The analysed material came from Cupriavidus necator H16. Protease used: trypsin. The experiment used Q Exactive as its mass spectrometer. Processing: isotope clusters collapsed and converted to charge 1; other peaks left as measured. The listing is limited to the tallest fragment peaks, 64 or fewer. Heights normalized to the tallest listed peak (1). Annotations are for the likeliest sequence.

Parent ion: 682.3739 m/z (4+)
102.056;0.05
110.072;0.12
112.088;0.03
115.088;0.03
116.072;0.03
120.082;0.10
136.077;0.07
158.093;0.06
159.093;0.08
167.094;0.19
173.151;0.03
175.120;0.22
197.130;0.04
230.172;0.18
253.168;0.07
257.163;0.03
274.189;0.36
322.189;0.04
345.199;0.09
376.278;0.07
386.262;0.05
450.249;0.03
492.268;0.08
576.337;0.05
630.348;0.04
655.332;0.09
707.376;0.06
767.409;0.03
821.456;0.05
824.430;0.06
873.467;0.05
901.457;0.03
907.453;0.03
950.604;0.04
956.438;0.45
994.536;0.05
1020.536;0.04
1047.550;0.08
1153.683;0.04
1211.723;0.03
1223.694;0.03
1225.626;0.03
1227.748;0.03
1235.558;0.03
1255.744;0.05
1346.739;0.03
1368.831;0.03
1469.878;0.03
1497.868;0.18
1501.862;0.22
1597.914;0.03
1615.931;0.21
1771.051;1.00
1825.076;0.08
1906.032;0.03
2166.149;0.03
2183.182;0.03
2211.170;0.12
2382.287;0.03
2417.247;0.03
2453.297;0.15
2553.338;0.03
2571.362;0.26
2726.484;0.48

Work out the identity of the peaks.
102.056 -> immonium E, 112.088 -> immonium R-NH3, 120.082 -> immonium F, 136.077 -> immonium Y, 158.093 -> y1-NH3, 159.093 -> immonium W, 175.120 -> y1, 230.172 -> intact tag, 257.163 -> y2-NH3, 274.189 -> y2, 345.199 -> b1, 492.268 -> b2, 655.332 -> b3, 821.456 -> y7, 956.438 -> b5, 1047.550 -> y9, 1225.626 -> b7, 1501.862 -> y11, 1771.051 -> y13, 1906.032 -> b11, 2183.182 -> a14, 2211.170 -> b14, 2382.287 -> y17, 2453.297 -> b16, 2726.484 -> prec

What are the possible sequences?
(tmt)-DFYWDIRPK(tmt)PEFGTIEVR (99%)